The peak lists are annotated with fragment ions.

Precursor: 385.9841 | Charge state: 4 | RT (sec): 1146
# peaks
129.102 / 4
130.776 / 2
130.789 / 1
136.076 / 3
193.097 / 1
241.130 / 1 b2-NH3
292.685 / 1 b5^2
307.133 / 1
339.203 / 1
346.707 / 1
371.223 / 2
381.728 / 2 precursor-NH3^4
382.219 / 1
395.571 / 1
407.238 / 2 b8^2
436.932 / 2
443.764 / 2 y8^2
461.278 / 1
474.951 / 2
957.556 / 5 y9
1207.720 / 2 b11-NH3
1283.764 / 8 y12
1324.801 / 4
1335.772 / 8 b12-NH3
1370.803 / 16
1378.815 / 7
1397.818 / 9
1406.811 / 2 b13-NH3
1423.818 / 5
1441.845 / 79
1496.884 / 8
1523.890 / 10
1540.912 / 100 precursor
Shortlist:
* TRIGRAGTVRRQAV (0.90)
Monoisotopic mass: 1539.9070 Da | Precursor mass error: +0.2 ppm | Intensity explained: 45% | Bond coverage: 4 of 13 | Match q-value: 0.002 | Protein: Small ribosomal subunit protein uS7 (RPS5, P46782) | Measured neutral mass: 1539.907 Da | Order not fixed by the main ion series: T1-R2, I3-R5, G7-T8, V9-V14

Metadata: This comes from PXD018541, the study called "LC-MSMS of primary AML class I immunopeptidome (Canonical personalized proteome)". The material is from Homo sapiens. The sample: material: leukemic blasts; clinical group: acute myeloid leukemia; extract: MHC class I peptides. No protease digestion was performed before the peptides were measured. Data were collected on Q Exactive HF.